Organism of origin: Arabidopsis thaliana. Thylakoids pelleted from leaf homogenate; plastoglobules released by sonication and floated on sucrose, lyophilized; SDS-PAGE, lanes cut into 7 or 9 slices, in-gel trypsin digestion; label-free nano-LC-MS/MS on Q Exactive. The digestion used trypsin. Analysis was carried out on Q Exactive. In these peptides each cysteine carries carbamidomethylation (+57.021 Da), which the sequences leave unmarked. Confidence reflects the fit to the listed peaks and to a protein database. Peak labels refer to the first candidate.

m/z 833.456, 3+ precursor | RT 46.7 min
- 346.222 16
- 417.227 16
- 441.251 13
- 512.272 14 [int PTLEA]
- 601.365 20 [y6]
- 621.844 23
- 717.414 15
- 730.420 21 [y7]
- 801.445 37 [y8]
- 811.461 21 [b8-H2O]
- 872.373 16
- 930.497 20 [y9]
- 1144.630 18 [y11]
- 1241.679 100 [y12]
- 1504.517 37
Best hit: SLLAETTLLWEPTLEAEALAAQK [0.90]
Modified residues: none
Elemental formula: C113H184N26O37
Monoisotopic mass: 2497.3316 Da
Explained intensity: 65%
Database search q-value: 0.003
Neutral mass: 2497.346 Da
Cleavage: one end was not made by the enzyme
Order taken from the database: S1-E11, T13-L14, A18-K23